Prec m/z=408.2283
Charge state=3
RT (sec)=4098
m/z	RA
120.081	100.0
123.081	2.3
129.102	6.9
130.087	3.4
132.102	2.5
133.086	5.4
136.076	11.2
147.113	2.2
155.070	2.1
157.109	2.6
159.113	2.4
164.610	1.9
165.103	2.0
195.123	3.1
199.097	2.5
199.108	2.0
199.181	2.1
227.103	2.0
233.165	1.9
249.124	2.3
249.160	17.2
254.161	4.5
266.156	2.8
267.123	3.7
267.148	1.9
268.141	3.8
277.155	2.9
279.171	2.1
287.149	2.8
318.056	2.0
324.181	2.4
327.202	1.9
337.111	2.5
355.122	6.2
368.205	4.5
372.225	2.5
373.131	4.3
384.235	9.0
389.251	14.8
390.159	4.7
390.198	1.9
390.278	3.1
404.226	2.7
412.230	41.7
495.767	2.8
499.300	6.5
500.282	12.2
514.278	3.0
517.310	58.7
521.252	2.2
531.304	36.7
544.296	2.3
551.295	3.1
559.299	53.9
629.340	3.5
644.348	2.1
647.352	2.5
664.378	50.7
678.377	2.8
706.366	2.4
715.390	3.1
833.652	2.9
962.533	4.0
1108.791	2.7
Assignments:
Imm-F 120.081
y1+ 132.102
internal PT 199.108
b2+ 254.161
y5-NH3++ 324.181
y3-NH3+ 372.225
a4+ 384.235
y3+ 389.251
b4+ 412.230
b8++ 495.767
y4-H2O+ 499.300
y4-NH3+ 500.282
y4+ 517.310
a5+ 531.304
b5+ 559.299
y5-NH3+ 647.352
y5+ 664.378
a6+ 678.377
b6+ 706.366
Peptide: RPTGFFQRTL, 99%
PTMs: none
Calculated mass: 1221.6618 Da
Error: +1.0 ppm
Intensity explained: 72%
Source protein: Guanine nucleotide exchange factor DBS (MCF2L, O15068)
Protein positions: 167-176
Species: Homo sapiens
Neutral mass: 1221.663 Da
Order taken from the database: R1-P2, T3-G4

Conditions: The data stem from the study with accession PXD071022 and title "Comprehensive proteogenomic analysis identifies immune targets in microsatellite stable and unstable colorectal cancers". The sample comes from Homo sapiens. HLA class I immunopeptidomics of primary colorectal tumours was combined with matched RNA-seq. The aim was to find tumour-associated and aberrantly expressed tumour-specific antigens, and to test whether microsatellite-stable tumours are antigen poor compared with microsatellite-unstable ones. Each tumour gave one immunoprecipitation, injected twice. Conditions of this sample: material: primary tumor tissue (colon); clinical group: colorectal adenocarcinoma; extract: HLA class I peptides (W6/32 immunoprecipitation). Prep note: protease digestion skipped. Spectra from Orbitrap Ascend.